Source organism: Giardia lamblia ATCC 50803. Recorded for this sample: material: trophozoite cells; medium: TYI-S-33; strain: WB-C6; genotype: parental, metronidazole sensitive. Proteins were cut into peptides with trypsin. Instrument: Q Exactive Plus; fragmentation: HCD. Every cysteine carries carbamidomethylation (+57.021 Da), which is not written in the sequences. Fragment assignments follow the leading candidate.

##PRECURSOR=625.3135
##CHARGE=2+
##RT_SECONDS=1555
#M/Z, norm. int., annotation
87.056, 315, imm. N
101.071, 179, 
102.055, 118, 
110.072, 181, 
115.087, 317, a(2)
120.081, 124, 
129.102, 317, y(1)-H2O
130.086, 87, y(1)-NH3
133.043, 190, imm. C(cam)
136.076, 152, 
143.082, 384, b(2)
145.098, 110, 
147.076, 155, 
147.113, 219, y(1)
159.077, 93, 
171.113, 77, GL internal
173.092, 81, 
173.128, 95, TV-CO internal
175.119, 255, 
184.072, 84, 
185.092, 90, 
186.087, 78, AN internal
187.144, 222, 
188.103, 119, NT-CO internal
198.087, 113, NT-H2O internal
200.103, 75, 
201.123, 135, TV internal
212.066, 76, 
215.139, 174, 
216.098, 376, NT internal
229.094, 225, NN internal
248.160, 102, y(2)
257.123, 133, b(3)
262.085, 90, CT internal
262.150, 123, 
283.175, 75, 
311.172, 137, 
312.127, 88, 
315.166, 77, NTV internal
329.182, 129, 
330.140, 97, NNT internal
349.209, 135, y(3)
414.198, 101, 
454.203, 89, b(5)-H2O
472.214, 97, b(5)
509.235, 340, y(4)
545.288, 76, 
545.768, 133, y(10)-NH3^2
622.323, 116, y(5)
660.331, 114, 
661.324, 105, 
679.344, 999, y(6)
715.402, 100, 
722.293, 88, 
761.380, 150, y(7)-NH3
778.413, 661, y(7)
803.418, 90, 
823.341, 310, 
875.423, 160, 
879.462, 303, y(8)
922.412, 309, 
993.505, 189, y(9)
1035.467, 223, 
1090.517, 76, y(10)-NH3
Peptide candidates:
  AANNTVGLCTTK: 0.99
Molecular formula: C50H88N16O19S
Theoretical neutral mass: 1248.6132 Da
Precursor mass error: -0.6 ppm
Share of listed intensity explained: 61%
Bonds covered: 10 of 11
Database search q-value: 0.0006
Source protein: Uncharacterized protein (GL50803_0015918, A8BST0)
Specificity: one end was not made by the enzyme
Residues the ladder does not order: none